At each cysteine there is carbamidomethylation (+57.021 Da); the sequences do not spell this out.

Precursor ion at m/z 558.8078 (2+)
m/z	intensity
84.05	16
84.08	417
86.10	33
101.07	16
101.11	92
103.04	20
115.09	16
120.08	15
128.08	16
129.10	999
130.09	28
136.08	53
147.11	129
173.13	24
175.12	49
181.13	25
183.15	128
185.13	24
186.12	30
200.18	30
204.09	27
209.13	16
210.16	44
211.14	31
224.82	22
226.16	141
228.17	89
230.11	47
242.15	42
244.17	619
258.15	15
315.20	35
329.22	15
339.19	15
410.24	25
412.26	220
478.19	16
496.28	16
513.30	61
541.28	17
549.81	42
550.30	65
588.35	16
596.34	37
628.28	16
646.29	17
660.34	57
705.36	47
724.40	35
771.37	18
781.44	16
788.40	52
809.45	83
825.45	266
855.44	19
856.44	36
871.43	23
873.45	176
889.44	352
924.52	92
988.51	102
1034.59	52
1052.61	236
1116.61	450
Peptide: KVTQM[Oxidation]TPAPK
How sure: confident, 99%
Runners-up: none
PTMs: oxidation on M5; Calculated monoisotopic mass: 1115.6009 Da; Matched intensity: 82%; Bonds covered: 9 of 9; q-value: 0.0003; Source protein: Large ribosomal subunit protein eL36B (RPL36B, O14455); Protein's organism: Saccharomyces cerevisiae; Stretches of unproven order: none
Interpreted peaks:
  84.05 imm(Q-NH3)
  84.08 imm(K-NH3)
  101.07 imm(Q)
  101.11 a1
  129.10 y1-H2O
  130.09 y1-NH3
  147.11 y1
  200.18 a2
  210.16 b2-H2O
  211.14 b2-NH3
  226.16 y2-H2O
  228.17 b2
  244.17 y2
  315.20 y3
  329.22 b3
  412.26 y4
  478.19 internal TQM[Oxidation]T
  496.28 y5-NH3
  513.30 y5
  549.81 p-H2O++
  550.30 p-NH3++
  596.34 y6-CH4SO
  660.34 y6
  705.36 b6
  724.40 y7-CH4SO
  771.37 y7-NH3
  788.40 y7
  809.45 b8-CH4SO
  825.45 y8-CH4SO
  855.44 b8-H2O
  871.43 y8-H2O
  873.45 b8
  889.44 y8
  924.52 y9-CH4SO
  988.51 y9
  1116.61 p

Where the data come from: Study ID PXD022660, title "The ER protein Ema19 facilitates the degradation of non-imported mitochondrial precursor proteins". The study's record names Chlamydomonas reinhardtii and Saccharomyces cerevisiae. Conditions of this sample: material: cell lysate; medium: full medium with 2% glucose; extract: GFP-Trap co-immunoprecipitation, on-bead tryptic digest. The digest was prepared with trypsin. Tandem mass spectra were obtained on Q Exactive HF. Peaks come from MaxQuant's processed lists, in which most multiply charged fragments are given as 1+.